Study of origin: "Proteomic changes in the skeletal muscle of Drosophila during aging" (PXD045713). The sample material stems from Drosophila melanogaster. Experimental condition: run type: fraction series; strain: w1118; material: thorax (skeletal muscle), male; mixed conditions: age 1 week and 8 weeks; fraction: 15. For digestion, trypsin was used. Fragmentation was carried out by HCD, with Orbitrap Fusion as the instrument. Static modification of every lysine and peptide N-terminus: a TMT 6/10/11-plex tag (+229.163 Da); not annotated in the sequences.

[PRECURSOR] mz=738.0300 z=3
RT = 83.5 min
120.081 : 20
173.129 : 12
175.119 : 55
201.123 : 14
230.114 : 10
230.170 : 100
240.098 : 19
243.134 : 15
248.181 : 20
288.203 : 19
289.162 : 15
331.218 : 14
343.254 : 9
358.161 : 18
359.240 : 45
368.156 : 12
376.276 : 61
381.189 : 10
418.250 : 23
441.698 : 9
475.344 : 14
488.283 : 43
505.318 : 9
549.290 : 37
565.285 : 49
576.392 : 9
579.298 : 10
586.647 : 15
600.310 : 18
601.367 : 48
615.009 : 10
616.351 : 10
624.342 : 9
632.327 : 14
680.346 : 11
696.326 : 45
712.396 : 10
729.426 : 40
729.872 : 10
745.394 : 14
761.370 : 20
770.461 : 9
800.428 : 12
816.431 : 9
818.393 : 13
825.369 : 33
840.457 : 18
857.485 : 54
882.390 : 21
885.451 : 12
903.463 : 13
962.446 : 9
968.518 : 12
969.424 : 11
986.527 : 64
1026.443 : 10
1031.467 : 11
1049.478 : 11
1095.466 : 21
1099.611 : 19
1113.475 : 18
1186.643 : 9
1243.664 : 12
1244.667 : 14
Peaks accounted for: y1 175.119; y2 288.203; y3 359.240; y4 488.283; y5 601.367; y6 729.426; y7 857.485; y8 986.527; y9 1099.611; y10 1186.643; y11 1243.664; b1 331.218; b2 418.250; b3 549.290; b4 696.326; b5 825.369; b6 882.390; b7 969.424; b8 1026.443; b9 1113.475; y6-NH3 712.396; y7-NH3 840.457; y8-H2O 968.518; b4-CH4SO 632.327; b5-CH4SO 761.370; b6-CH4SO 818.393; b8-CH4SO 962.446; b9-CH4SO 1049.478; b9-H2O 1095.466; int. SL-CO 173.129; int. SL 201.123; int. LE 243.134; cleaved tag 230.170; y11 isotope 1244.667
Best candidate: TSMM(ox)EGSGSLEQQLEALR
Probability: 0.60
Alternative assignments: TSM(ox)MEGSGSLEQQLEALR (0.40)
Too few site-determining ions to place the modification firmly.
From protein: Spectrin alpha chain (alpha-Spec, P13395) | Residues: 2174-2191 | Organism: Drosophila melanogaster | Observed mass: 2211.068 Da